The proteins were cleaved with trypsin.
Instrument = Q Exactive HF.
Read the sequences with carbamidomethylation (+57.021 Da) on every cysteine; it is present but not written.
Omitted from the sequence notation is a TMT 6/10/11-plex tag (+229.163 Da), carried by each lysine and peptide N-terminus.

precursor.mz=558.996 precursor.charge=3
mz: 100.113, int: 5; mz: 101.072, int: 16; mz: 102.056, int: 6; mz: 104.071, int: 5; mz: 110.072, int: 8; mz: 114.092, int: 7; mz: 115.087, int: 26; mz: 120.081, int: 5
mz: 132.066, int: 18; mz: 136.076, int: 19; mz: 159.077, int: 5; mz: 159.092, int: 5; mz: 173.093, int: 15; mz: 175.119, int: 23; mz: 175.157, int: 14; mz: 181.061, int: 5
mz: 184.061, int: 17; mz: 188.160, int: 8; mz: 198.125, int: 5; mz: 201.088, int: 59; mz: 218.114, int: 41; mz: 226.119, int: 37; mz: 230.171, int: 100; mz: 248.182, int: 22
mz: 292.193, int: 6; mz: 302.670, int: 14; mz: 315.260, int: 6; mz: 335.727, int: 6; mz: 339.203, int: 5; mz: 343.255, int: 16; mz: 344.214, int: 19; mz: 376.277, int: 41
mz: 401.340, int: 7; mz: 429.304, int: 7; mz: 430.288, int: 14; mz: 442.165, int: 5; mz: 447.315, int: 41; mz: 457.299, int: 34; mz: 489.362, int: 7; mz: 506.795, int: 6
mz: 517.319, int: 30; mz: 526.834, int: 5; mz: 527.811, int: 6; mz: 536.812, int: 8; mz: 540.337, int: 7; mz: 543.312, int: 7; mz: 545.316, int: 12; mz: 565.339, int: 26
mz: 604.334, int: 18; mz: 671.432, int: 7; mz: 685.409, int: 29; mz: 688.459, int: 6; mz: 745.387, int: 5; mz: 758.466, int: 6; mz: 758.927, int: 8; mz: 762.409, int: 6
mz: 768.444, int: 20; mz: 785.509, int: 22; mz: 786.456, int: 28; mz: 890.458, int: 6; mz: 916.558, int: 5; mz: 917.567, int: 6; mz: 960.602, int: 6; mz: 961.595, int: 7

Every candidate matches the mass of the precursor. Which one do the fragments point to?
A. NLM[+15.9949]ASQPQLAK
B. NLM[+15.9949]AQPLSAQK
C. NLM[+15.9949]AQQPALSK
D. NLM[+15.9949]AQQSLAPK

Answer: A
b and y ions that find a matching peak: 9 for A, 4 for B, 4 for C and 4 for D.

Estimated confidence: confident
Peak assignments: 376.277 y1+, 447.315 y2+, 688.459 y4+, 785.509 y5+, 344.214 b1+, 457.299 b2+, 604.334 b3+, 762.409 b5+, 890.458 b6+, 430.288 y2-NH3+, 671.432 y4-NH3+, 527.811 y8-NH3++, 540.337 b3-CH4SO+, 429.304 a2+, 339.203 internal PQL, 101.072 imm(Q), 230.171 intact tag